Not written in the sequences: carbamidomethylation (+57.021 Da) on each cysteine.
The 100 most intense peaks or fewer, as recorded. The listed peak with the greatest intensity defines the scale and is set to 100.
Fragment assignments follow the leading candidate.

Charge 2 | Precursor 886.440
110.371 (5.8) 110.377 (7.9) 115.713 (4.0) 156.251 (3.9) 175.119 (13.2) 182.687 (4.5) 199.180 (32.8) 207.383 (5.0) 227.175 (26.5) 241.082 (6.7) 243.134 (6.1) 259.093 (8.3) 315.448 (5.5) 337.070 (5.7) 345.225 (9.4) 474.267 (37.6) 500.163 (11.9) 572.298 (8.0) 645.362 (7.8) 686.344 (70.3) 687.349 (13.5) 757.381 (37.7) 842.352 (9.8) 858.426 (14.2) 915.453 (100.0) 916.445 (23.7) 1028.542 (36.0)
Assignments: 175.119 is y(1) | 345.225 is y(3) | 474.267 is y(4) | 686.344 is y(6) | 757.381 is y(7) | 858.426 is y(8) | 915.453 is y(9) | 1028.542 is y(10) | 227.175 is b(2) | 572.298 is b(5) | 199.180 is a(2) | 241.082 is EE-H2O internal | 243.134 is LE internal | 259.093 is EE internal | 687.349 is y(6) iso1
Top hit: LLEESGDLGTAPDEAVR (confidence 99%)
Formula: C74H122N20O30
Calculated monoisotopic mass: 1770.8636 Da
Cleavages seen: 10 of 16
Protein match: Cyclic AMP-responsive element-binding protein 3 (CREB3, O43889)
Observed mass: 1770.865 Da
Residues whose order the peaks leave open: E3-S5, G6-D7, P12-D13, A15-V16

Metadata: In terms of species, the sample is from Homo sapiens. Fragmentation used: HCD.